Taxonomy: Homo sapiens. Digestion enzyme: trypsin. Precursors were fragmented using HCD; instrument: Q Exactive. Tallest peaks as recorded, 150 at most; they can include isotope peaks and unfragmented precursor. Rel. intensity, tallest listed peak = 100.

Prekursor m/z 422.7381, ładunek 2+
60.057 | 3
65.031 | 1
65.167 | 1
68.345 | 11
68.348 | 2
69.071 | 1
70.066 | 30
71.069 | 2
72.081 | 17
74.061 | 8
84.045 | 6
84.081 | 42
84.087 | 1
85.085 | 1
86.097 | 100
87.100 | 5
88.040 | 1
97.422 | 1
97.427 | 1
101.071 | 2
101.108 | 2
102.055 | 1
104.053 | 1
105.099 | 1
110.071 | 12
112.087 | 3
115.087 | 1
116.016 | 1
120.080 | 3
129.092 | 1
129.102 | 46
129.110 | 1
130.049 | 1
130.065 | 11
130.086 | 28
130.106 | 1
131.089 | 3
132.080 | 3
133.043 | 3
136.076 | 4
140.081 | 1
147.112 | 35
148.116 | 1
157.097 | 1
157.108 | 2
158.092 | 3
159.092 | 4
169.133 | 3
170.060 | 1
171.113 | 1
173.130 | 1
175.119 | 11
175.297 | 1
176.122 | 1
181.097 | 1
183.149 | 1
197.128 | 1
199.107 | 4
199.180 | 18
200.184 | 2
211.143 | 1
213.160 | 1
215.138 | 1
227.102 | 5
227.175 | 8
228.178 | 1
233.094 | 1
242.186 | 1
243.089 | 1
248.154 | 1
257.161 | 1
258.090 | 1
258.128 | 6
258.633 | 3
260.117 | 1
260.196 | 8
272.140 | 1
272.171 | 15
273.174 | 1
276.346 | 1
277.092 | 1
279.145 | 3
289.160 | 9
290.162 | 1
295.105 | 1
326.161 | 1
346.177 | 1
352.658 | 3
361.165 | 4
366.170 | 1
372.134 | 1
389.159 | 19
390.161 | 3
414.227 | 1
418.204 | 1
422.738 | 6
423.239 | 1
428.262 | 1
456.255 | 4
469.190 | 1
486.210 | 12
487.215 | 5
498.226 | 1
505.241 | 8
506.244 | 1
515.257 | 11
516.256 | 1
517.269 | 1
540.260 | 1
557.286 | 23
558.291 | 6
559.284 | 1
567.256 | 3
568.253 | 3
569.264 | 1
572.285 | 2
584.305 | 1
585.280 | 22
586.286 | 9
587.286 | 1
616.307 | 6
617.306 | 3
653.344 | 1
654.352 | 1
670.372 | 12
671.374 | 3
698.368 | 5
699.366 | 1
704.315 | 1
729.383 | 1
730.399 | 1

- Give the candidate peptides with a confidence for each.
  RCEPVLK
Assignment confidence: high
Next best: none in contention

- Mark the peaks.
  m/z 70.066: immonium P
m/z 71.069: immonium P+i
m/z 72.081: immonium V
m/z 84.045: immonium E-H2O
m/z 84.081: immonium K-NH3
m/z 85.085: immonium K-NH3+i
m/z 86.097: immonium L/I
m/z 87.100: immonium L/I+i
m/z 101.108: immonium K
m/z 102.055: immonium E
m/z 112.087: immonium R-NH3
m/z 129.102: y1-H2O
m/z 130.086: y1-NH3
m/z 131.089: y1-NH3+i
m/z 147.112: y1
m/z 148.116: y1+i
m/z 169.133: internal-PV-CO
m/z 197.128: internal-PV
m/z 199.107: internal-EP-CO
m/z 213.160: internal-VL
m/z 227.102: internal-EP
m/z 242.186: y2-H2O
m/z 243.089: b2-NH3
m/z 260.117: b2
m/z 260.196: y2
m/z 361.165: a3
m/z 372.134: b3-NH3
m/z 389.159: b3
m/z 390.161: b3+i
m/z 414.227: prec-NH3^2
m/z 422.738: prec^2
m/z 423.239: prec^2+i
m/z 469.190: b4-NH3
m/z 486.210: b4
m/z 487.215: b4+i
m/z 557.286: a5
m/z 558.291: a5+i
m/z 585.280: b5
m/z 586.286: b5+i
m/z 587.286: b5+2i
m/z 670.372: a6
m/z 671.374: a6+i
m/z 698.368: b6
m/z 699.366: b6+i

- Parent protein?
  Frizzled-4 (FZD4, Q9ULV1), residues 127 to 133.

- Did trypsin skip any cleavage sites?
  The enzyme failed to cut after R1, giving a count of 1.

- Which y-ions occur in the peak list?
  y1 and y2.

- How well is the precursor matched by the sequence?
  That is an error of -2.4 ppm, since the calculated m/z is 422.7391.